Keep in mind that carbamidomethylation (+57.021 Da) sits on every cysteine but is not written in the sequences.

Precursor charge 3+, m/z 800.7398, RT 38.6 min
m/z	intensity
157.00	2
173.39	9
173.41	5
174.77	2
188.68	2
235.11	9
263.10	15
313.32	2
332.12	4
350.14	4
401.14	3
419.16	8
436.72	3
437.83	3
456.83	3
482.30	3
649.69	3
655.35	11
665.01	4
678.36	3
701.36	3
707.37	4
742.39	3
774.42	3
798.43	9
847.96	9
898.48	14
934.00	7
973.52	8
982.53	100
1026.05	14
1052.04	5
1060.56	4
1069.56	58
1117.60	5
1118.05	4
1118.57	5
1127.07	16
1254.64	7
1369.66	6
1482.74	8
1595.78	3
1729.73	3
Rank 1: FDSSPATVILDHTQ[+0.9840]LQQLTER
Probability correct: 80%
Other candidates: FDSSPATVILDHTQLQ[+0.9840]QLTER, 5%; FDSSPATVILDHTQLQQ[+0.9840]LTER, 5%
Precursor neutral mass: 2399.198 Da
Assigned peaks (top candidate): [(774.42, "y6"), (1117.60, "y9"), (1254.64, "y10"), (1369.66, "y11"), (1482.74, "y12"), (798.43, "y13++"), (847.96, "y14++"), (898.48, "y15++"), (934.00, "y16++"), (982.53, "y17++"), (1026.05, "y18++"), (1069.56, "y19++"), (1127.07, "y20++"), (263.10, "b2"), (350.14, "b3"), (973.52, "y17-H2O++"), (1060.56, "y19-H2O++"), (1118.57, "y20-NH3++"), (332.12, "b3-H2O"), (419.16, "b4-H2O"), (235.11, "a2"), (482.30, "internal-PATVI")]

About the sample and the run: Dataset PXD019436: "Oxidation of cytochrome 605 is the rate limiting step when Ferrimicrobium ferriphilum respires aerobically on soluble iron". The analysed material came from Ferrimicrobium acidiphilum DSM 19497. Sample details: run type: fraction series; strain: DSM 19497; material: cells; fraction: basic reverse phase fraction 10. Digestion of the proteins employed trypsin. Instrument: Orbitrap Fusion; fragmentation: HCD.